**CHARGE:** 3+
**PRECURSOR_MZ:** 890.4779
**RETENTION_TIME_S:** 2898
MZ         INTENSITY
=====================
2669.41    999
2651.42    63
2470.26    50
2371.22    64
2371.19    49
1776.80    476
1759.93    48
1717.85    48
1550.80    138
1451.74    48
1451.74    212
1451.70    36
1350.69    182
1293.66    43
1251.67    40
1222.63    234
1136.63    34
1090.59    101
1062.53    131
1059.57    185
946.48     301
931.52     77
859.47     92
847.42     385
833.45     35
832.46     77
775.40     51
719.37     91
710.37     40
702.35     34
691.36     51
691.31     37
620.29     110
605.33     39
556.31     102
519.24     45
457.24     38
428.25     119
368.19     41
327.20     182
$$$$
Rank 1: KAVNTSTDFVIQLDNAIKN[Deamidated]SYVVK as its M+1 isotope
ID confidence: long shot
Alternatives: KAVNTSTDFVIQ[Deamidated]LDNAIKN[Deamidated]SYVVK, long shot; KAVN[Deamidated]TSTDFVIQLDNAIKN[Deamidated]SYVVK, long shot
Fragment assignments (best match):
710.37,y6
1136.63,y10
1251.67,y11
1717.85,b16

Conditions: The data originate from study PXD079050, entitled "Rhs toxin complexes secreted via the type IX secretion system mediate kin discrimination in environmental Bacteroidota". Organism(s): Chryseobacterium nematophagum. Sample conditions: material: culture supernatant (secreted proteins); genotype: wild type; time: overnight culture; extract: TCA precipitation. Enzyme: trypsin. The measurements were made on timsTOF HT.